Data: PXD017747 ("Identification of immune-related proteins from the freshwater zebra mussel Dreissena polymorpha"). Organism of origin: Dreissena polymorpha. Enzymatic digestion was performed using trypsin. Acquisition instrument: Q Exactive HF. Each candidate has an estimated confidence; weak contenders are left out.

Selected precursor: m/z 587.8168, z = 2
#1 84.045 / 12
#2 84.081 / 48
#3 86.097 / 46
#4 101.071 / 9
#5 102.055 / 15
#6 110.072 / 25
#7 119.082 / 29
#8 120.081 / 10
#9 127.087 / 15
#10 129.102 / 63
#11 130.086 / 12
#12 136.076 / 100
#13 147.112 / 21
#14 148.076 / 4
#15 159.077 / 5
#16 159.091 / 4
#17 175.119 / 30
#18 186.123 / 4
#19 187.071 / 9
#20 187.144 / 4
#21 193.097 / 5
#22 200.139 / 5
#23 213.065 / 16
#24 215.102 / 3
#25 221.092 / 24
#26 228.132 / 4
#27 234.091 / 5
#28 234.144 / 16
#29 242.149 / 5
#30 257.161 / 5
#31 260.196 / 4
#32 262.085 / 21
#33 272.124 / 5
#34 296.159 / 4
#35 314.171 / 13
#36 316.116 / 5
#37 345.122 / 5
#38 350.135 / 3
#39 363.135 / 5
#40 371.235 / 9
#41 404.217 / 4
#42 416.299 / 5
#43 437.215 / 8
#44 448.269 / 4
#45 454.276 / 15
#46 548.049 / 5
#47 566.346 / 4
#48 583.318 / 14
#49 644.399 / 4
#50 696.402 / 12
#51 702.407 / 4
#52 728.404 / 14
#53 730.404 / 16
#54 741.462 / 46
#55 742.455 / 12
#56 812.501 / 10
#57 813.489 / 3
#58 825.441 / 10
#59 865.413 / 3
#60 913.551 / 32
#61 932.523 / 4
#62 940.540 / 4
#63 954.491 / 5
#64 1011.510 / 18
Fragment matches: 147.112 -> y1+, 260.196 -> y2+, 416.299 -> y3+, 644.399 -> y5+, 741.462 -> y6+, 371.235 -> y6++, 812.501 -> y7+, 913.551 -> y8+, 262.085 -> b2+, 363.135 -> b3+, 129.102 -> y1-H2O+, 130.086 -> y1-NH3+, 448.269 -> y8-H2O++, 345.122 -> b3-H2O+, 1011.510 -> b9-NH3+, 234.091 -> a2+, 84.081 -> Imm-K-NH3, 86.097 -> Imm-L/I
Assignment: TC(cam)TAPLDRLK [firm]
Chemical formula: C49H87N15O16S | Source protein: EF-hand domain-containing protein (DPMN_154552, A0A9D4FNP6) | Neutral mass: 1173.619 Da